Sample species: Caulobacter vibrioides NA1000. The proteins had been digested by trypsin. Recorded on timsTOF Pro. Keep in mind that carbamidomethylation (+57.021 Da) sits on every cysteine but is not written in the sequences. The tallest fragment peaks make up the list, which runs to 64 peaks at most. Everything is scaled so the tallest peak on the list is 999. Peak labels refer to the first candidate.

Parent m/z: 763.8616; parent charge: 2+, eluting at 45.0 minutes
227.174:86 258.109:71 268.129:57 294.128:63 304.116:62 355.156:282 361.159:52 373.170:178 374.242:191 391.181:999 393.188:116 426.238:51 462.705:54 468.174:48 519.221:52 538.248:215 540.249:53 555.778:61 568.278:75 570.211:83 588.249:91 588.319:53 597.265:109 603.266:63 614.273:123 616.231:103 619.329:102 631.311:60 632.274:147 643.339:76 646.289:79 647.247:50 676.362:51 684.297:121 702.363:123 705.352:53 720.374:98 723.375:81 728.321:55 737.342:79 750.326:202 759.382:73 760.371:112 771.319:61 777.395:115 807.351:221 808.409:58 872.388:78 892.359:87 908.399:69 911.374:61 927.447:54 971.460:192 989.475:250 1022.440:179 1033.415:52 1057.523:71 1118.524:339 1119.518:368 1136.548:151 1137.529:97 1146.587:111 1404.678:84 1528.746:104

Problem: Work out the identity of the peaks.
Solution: y3 +TSS (294.13) | y4 +P (391.18) | y5 +F (538.25) | y7 +PD (750.33) | y8 +G (807.35) | y9 +T (908.40) | y10 +N (1022.44) | b2 +IL (227.17) | b3 +F (374.24) | b5 +MN (619.33) | b6 +T (720.37) | b7 +G (777.40) | b9 +PD (989.48) | b10 +F (1136.55) | y4-H2O (373.17) | b6-H2O (702.36) | b7-H2O (759.38) | b7-NH3 (760.37) | b9-H2O (971.46) | b10-H2O (1118.52) | b10-NH3 (1119.52)

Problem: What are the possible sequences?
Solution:
1. ILFMNTGPDFPTSS | 99%

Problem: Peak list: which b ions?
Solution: b2, b3, b5, b6, b7, b9 and b10.